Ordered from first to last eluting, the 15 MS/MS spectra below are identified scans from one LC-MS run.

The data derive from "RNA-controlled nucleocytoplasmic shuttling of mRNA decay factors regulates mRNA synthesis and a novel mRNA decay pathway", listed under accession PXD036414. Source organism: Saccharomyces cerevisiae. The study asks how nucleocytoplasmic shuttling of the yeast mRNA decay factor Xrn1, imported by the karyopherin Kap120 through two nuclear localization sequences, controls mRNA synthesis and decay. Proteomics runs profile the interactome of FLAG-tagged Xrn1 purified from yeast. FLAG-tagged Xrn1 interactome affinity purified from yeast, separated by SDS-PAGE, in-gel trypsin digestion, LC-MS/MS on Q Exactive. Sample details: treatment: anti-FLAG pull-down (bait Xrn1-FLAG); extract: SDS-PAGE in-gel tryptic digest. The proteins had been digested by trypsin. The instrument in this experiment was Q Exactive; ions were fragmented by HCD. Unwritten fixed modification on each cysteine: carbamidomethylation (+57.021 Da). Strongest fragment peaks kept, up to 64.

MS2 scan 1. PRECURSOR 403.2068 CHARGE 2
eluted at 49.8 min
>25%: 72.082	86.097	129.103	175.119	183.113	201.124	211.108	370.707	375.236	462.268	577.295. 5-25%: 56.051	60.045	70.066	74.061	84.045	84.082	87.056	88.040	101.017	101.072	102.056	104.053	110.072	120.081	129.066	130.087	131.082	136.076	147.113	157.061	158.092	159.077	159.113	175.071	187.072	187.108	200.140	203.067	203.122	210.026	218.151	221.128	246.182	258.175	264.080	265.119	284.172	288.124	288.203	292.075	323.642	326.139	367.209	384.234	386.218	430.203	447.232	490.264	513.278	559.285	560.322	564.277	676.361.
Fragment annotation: 175.12: y1 | 288.20: y2 | 375.24: y3 | 462.27: y4 | 577.30: y5 | 676.36: y6 | 158.09: y1-NH3 | 559.29: y5-H2O | 211.11: b2-H2O | 326.14: b3-H2O | 102.06: a1 | 201.12: a2 | 157.06: internal-SS-H2O | 175.07: internal-SS | 203.07: internal-DS | 60.05: Imm-S | 72.08: Imm-V | 84.05: Imm-E-H2O | 86.10: Imm-L/I | 88.04: Imm-D
Matches: {"EVDSSIR": "99%"}
Mods: none | Chemical formula: C32H56N10O14 | Neutral mass: 804.399 Da | Stretches of unproven order: none

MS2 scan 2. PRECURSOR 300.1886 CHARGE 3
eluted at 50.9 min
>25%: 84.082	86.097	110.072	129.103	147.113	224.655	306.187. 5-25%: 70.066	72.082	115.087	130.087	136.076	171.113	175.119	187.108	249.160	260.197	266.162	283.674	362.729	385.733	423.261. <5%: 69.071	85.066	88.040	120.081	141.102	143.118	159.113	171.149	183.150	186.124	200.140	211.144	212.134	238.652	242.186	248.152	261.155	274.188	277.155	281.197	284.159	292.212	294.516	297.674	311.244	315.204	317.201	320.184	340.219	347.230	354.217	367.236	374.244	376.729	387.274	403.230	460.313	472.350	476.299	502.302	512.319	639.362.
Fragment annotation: 147.11: y1 | 260.20: y2 | 423.26: y3 | 212.13: y3++ | 317.20: y5++ | 266.16: b2 | 476.30: b4 | 238.65: b4++ | 639.36: b5 | 320.18: b5++ | 376.73: b6++ | 129.10: y1-H2O | 130.09: y1-NH3 | 242.19: y2-H2O | 248.15: b2-H2O | 294.52: parent-NH3+++ | 502.30: internal-KPIY | 70.07: Imm-P | 84.08: Imm-K-NH3 | 86.10: Imm-L/I | 110.07: Imm-H | 136.08: Imm-Y
Matches: {"HKPIYLK": "95%"}
Mods: none | Chemical formula: C44H71N11O9 | Neutral mass: 897.544 Da | Stretches of unproven order: H1-K2, P3-I4

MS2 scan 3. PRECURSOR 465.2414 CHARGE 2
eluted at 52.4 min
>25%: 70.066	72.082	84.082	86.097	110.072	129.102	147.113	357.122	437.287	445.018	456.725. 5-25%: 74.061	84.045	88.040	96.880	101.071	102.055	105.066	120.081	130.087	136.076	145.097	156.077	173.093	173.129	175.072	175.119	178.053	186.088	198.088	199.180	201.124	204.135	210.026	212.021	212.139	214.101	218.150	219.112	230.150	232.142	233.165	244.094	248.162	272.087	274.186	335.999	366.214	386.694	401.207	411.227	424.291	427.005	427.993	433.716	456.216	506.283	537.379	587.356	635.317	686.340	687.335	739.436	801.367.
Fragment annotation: 147.11: y1 | 248.16: y2 | 411.23: y3 | 687.34: y5 | 801.37: y6 | 129.10: y1-H2O | 130.09: y1-NH3 | 230.15: y2-H2O | 456.73: parent-NH3++ | 74.06: Imm-T | 84.05: Imm-E-H2O | 84.08: Imm-K-NH3 | 102.06: Imm-E | 120.08: Imm-F | 136.08: Imm-Y
Matches: {"KNEFYTK": "90%"}
Mods: none | Chemical formula: C43H64N10O13 | Neutral mass: 928.468 Da | Stretches of unproven order: E3-F4

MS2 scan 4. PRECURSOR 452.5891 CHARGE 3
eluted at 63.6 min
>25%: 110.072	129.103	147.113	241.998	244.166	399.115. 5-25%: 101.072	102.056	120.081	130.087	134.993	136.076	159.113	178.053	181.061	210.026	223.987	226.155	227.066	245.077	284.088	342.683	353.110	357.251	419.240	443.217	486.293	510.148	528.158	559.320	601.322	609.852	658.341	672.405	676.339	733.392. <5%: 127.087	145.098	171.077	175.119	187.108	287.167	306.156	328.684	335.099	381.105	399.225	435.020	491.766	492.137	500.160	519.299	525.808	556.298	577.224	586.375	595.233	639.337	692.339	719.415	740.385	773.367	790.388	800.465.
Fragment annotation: 147.11: y1 | 559.32: y5 | 672.41: y6 | 800.47: y7 | 525.81: y9++ | 609.85: y11++ | 306.16: b3 | 443.22: b4 | 556.30: b5 | 342.68: b6++ | 399.23: b7++ | 491.77: b9++ | 129.10: y1-H2O | 130.09: y1-NH3 | 419.24: internal-PAHL | 101.07: Imm-Q | 110.07: Imm-H
Matches: {"HPAHLQLANNLK": "99%"}
Mods: none | Chemical formula: C60H98N20O16 | Neutral mass: 1354.745 Da | Stretches of unproven order: P2-A3, A8-N9, N10-L11

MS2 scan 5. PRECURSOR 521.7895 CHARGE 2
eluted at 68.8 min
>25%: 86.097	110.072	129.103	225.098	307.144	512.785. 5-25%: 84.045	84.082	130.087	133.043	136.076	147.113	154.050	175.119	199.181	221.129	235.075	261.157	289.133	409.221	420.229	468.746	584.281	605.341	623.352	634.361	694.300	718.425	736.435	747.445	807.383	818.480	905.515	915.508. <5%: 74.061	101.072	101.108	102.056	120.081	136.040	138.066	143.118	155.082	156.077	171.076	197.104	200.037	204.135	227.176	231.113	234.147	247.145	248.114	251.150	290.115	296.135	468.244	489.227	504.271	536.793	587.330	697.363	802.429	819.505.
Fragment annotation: 147.11: y1 | 307.14: y2 | 420.23: y3 | 634.36: y5 | 747.45: y6 | 818.48: y7 | 905.52: y8 | 225.10: b2 | 296.14: b3 | 409.22: b4 | 623.35: b6 | 736.44: b7 | 129.10: y1-H2O | 130.09: y1-NH3 | 289.13: y2-H2O | 290.12: y2-NH3 | 605.34: b6-H2O | 718.43: b7-H2O | 197.10: a2 | 512.79: parent-H2O++ | 199.18: internal-LL-CO | 227.18: internal-LL | 74.06: Imm-T | 84.08: Imm-K-NH3 | 86.10: Imm-L/I | 101.11: Imm-K | 110.07: Imm-H | 133.04: Imm-C(cam)
Matches: {"HSALLTICK": "99%"}
Mods: only the fixed ones | Chemical formula: C45H79N13O13S | Neutral mass: 1041.564 Da | Stretches of unproven order: L5-T6

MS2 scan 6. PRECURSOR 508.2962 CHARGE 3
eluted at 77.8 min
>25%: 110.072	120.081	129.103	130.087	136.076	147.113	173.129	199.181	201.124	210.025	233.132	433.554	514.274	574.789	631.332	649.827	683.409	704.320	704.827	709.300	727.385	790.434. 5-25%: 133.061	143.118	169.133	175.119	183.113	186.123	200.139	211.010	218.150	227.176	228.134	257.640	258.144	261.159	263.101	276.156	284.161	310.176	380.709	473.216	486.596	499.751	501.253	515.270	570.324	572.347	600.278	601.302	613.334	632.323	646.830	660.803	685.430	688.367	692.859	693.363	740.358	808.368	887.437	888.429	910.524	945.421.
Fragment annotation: 175.12: y1 | 514.27: y4 | 257.64: y4++ | 727.39: y6 | 570.32: b5 | 683.41: b6
Matches: {"LKDVNLINVPNQR": "99%"}
Mods: none | Chemical formula: C66H115N21O20 | Neutral mass: 1521.867 Da | Stretches of unproven order: L1-N5, N8-V9, P10-Q12

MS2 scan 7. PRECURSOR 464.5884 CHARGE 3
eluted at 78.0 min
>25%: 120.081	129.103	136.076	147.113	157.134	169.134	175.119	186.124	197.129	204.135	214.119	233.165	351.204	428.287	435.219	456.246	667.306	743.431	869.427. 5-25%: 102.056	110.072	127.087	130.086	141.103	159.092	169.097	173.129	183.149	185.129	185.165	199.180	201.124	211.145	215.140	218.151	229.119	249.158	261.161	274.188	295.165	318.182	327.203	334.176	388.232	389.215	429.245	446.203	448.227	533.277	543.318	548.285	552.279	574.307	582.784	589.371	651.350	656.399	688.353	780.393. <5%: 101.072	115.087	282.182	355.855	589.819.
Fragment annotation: 147.11: y1 | 548.29: y4 | 869.43: y7 | 435.22: y7++ | 533.28: y9++ | 355.86: y9+++ | 589.82: y10++ | 214.12: b2 | 327.20: b3 | 129.10: y1-H2O | 130.09: y1-NH3 | 186.12: a2 | 101.07: Imm-Q | 110.07: Imm-H | 159.09: Imm-W
Matches: {"NVIPVPSHWQSK": "90%"}
Mods: none | Chemical formula: C64H98N18O17 | Neutral mass: 1390.743 Da | Stretches of unproven order: N1-V2, P4-V5, P6-H8, W9-S11

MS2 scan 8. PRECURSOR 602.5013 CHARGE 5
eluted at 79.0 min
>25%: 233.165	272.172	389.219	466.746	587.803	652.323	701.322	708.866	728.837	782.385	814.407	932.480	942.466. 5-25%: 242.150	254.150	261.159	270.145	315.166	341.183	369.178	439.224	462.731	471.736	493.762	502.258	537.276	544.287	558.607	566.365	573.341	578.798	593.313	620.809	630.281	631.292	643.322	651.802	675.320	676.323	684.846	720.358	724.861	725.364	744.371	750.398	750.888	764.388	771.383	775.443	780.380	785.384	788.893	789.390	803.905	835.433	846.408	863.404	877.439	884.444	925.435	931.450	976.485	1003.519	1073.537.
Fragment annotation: 884.44: y8 | 620.81: y12++ | 684.85: y13++ | 720.36: y14++ | 537.28: y16+++ | 789.39: y23+++ | 651.80: b11++ | 728.84: b13++ | 785.38: b14++ | 502.26: y5-NH3 | 676.32: y13-NH3++
Matches: {"REDLEDTRGTEPGLAQDAAVHIDETAAK": "90%"}
Mods: none | Chemical formula: C124H202N38O49 | Neutral mass: 3007.470 Da | Stretches of unproven order: R1-E5, D6-E11, D17-V20, H21-K28

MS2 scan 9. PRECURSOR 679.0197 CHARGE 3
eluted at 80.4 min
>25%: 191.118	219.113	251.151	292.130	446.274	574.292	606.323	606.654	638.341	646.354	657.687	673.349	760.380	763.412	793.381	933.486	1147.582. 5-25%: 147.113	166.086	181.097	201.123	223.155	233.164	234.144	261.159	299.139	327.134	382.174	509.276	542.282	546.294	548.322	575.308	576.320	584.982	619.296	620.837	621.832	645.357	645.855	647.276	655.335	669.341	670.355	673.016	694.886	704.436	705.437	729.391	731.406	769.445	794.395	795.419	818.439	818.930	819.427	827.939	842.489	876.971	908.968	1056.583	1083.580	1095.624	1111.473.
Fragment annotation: 446.27: y4 | 575.31: y5 | 646.35: y6 | 793.38: y7 | 1147.58: y11 | 574.29: y11++ | 638.34: y12++ | 694.89: y13++ | 763.41: y14++ | 908.97: y16++ | 219.11: b2 | 382.17: b3 | 760.38: b6 | 621.83: b11++ | 729.39: y7-CH4SO | 1083.58: y11-CH4SO | 818.44: y15-H2O++ | 818.93: y15-NH3++ | 876.97: y16-CH4SO++ | 191.12: a2 | 657.69: parent-CH4SO+++ | 673.02: parent-H2O+++ | 673.35: parent-NH3+++ | 201.12: internal-SL | 223.16: internal-HL-CO | 251.15: internal-HL | 292.13: internal-YQ | 819.43: y15-NH3++ isotope
Matches: {"AFYQHLKPGSLM(+15.99)AETIGR": "99%"}
Mods: oxidation on M12 | Chemical formula: C91H143N25O26S | Neutral mass: 2034.037 Da | Stretches of unproven order: A1-F2, P8-L11, T15-R18

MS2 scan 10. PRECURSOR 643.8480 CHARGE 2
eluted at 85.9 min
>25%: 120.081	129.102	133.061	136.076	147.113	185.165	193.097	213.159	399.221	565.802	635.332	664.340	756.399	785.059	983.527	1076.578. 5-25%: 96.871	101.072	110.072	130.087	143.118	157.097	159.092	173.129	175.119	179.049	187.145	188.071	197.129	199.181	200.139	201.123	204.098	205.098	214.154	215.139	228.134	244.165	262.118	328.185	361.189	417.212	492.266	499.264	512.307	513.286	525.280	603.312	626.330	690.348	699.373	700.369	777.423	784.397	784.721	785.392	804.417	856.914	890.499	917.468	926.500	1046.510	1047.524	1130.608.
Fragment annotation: 147.11: y1 | 499.26: y4 | 699.37: y6 | 756.40: y7 | 926.50: y9 | 983.53: y10 | 492.27: y10++ | 1130.61: y11 | 565.80: y11++ | 157.10: b2 | 361.19: b4 | 130.09: y1-NH3 | 513.29: b6-H2O | 129.10: a2 | 635.33: parent-NH3++ | 228.13: internal-GGL | 262.12: internal-FGG | 110.07: Imm-H | 120.08: Imm-F
Matches: {"GVFGGLGSLTNHK": "99%"}
Mods: none | Chemical formula: C57H91N17O17 | Neutral mass: 1285.681 Da | Stretches of unproven order: G1-V2, G5-L6, S8-L9, T10-H12

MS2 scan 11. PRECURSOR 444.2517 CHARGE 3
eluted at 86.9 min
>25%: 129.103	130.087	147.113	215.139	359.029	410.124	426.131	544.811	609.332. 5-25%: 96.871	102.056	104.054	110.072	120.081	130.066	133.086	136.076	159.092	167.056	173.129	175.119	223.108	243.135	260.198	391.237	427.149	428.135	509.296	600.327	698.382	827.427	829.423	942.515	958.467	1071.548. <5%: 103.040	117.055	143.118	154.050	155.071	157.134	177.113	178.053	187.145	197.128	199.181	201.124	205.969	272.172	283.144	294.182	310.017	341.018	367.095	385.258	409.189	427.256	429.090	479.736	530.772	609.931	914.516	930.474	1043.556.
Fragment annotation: 147.11: y1 | 260.20: y2 | 391.24: y3 | 509.30: y8++ | 544.81: y9++ | 609.33: y10++ | 243.14: b2 | 427.26: b4 | 1071.55: b9 | 129.10: y1-H2O | 130.09: y1-NH3 | 600.33: y10-H2O++ | 215.14: a2 | 1043.56: a9 | 102.06: Imm-E | 104.05: Imm-M
Matches: {"IEALRVEEMIK": "99%"}
Mods: none | Chemical formula: C58H103N15O18S | Neutral mass: 1329.733 Da | Stretches of unproven order: R5-E8

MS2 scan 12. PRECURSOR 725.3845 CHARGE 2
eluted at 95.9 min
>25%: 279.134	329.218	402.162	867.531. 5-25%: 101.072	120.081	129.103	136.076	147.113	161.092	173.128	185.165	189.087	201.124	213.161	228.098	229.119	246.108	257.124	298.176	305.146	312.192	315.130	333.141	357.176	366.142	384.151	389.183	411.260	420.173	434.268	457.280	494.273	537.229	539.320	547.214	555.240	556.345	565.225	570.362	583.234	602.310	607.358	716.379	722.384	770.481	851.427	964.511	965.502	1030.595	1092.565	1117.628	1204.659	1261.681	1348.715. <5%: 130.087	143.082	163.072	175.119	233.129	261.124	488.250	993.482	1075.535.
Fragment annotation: 147.11: y1 | 1348.72: y11 | 201.12: b2 | 329.22: b3 | 457.28: b4 | 570.36: b5 | 129.10: y1-H2O | 130.09: y1-NH3 | 488.25: y8-H2O++ | 312.19: b3-NH3 | 173.13: a2 | 716.38: parent-H2O++ | 101.07: Imm-Q
Matches: {"TVKQLIM(+15.99)ESQEK": "90%"}
Mods: oxidation on M7 | Chemical formula: C61H108N16O22S | Neutral mass: 1448.754 Da | Stretches of unproven order: I6-E11

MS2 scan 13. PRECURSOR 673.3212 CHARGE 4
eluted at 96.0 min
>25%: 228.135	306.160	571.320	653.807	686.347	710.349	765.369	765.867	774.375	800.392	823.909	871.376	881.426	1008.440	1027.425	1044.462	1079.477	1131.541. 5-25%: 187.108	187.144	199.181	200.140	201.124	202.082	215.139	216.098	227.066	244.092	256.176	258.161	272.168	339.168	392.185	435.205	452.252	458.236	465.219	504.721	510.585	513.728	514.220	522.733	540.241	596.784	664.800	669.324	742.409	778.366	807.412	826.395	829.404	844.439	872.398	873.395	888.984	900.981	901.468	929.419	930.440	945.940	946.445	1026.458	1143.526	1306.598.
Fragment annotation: 306.16: y2 | 435.21: y3 | 871.38: y6 | 1008.44: y7 | 504.72: y7++ | 1079.48: y8 | 540.24: y8++ | 596.78: y9++ | 1306.60: y10 | 653.81: y10++ | 710.35: y11++ | 774.38: y12++ | 823.91: y13++ | 881.43: y14++ | 945.94: y15++ | 256.18: b2 | 458.24: b4 | 571.32: b5 | 686.35: b6 | 800.39: b7 | 465.22: b8++ | 1044.46: b9 | 522.73: b9++ | 1143.53: b10 | 765.37: y12-H2O++ | 765.87: y12-NH3++ | 669.32: b6-NH3 | 392.19: b7-NH3++ | 1026.46: b9-H2O | 1027.43: b9-NH3 | 513.73: b9-H2O++ | 514.22: b9-NH3++ | 200.14: internal-VQ-CO | 201.12: internal-SL | 216.10: internal-NE-CO | 228.14: internal-VQ | 244.09: internal-NE | 946.45: y15++ isotope
Matches: {"VRDSLDNEDVQLNLAHCYLEMR": "99%"}
Mods: only the fixed ones | Chemical formula: C112H180N34O39S2 | Neutral mass: 2689.256 Da | Stretches of unproven order: V1-R2, D3-S4, C17-L19, M21-R22

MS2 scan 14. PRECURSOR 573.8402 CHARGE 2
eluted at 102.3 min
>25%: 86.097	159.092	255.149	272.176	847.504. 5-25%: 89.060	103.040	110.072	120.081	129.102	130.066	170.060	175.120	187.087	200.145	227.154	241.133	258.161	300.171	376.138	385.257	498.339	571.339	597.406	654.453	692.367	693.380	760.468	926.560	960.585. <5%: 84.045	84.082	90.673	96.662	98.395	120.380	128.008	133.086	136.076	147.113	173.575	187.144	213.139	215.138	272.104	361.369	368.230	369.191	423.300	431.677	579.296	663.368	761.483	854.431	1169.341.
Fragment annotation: 175.12: y1 | 385.26: y3 | 498.34: y4 | 597.41: y5 | 760.47: y6 | 847.50: y7 | 960.59: y8 | 300.17: b2 | 368.23: y3-NH3 | 369.19: b3-H2O | 272.18: a2 | 86.10: Imm-L/I | 136.08: Imm-Y | 159.09: Imm-W
Matches: {"WISYVLPIR": "99%"}
Mods: none | Chemical formula: C57H87N13O12 | Neutral mass: 1145.666 Da | Stretches of unproven order: P7-I8

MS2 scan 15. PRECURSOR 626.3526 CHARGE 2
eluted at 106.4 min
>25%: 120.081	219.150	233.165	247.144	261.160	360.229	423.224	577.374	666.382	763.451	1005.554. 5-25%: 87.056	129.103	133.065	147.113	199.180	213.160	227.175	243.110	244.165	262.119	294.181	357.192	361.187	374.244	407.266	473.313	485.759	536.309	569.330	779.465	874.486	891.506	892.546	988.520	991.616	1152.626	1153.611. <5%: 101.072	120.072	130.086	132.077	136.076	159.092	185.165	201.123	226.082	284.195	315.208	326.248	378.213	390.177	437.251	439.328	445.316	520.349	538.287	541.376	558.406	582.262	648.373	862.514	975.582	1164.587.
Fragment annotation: 147.11: y1 | 294.18: y2 | 407.27: y3 | 520.35: y4 | 577.37: y5 | 763.45: y6 | 891.51: y7 | 1005.55: y8 | 1152.63: y9 | 247.14: b2 | 361.19: b3 | 129.10: y1-H2O | 130.09: y1-NH3 | 874.49: y7-NH3 | 988.52: y8-NH3 | 219.15: a2 | 199.18: internal-LL-CO | 227.18: internal-LL | 233.17: internal-LF-CO | 243.11: internal-NQ | 261.16: internal-LF | 262.12: internal-FN | 284.20: internal-GLL | 357.19: internal-WGL | 374.24: internal-LLF | 390.18: internal-FNQ | 87.06: Imm-N | 101.07: Imm-Q | 120.08: Imm-F | 159.09: Imm-W
Matches: {"VFNQWGLLFK": "90%"}
Mods: none | Chemical formula: C63H90N14O13 | Neutral mass: 1250.691 Da | Stretches of unproven order: none